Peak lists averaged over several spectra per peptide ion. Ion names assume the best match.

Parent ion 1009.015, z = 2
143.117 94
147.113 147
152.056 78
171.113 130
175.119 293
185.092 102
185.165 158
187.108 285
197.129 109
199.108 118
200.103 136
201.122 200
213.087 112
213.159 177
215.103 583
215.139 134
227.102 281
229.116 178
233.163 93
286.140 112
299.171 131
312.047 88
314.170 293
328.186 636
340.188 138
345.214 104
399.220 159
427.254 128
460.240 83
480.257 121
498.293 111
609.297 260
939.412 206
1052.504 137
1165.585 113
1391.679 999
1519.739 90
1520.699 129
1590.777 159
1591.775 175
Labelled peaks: y1 (175.119), y4 (480.257), y5 (609.297), y8 (939.412), y9 (1052.504), y10 (1165.585), y12 (1391.679), y13 (1519.739), y14 (1590.777), b2 (215.103), b3 (328.186), b4 (427.254), b5 (498.293), a2 (187.108), int. VA-CO (143.117), int. VA (171.113), int. LV-CO (185.165), int. PE-CO (199.108), int. AQ (200.103), int. LS (201.122), int. LV (213.159), int. PE (227.102), int. DL (229.116), int. VAQ (299.171), int. PEL (340.188), int. DLVA (399.220), y14 isotope (1591.775)
Top hit: VDLVAQPELLSQDEYAAR 99%
Elemental formula: C88H141N23O31
Theoretical neutral mass: 2016.0164 Da
Intensity explained: 80%
Bond coverage: 11 of 17
Order not shown by the fragments: V1-D2, P7-E8, S11-D13, Y15-A17

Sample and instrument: Species of origin: Escherichia coli. Fragmentation technique: HCD.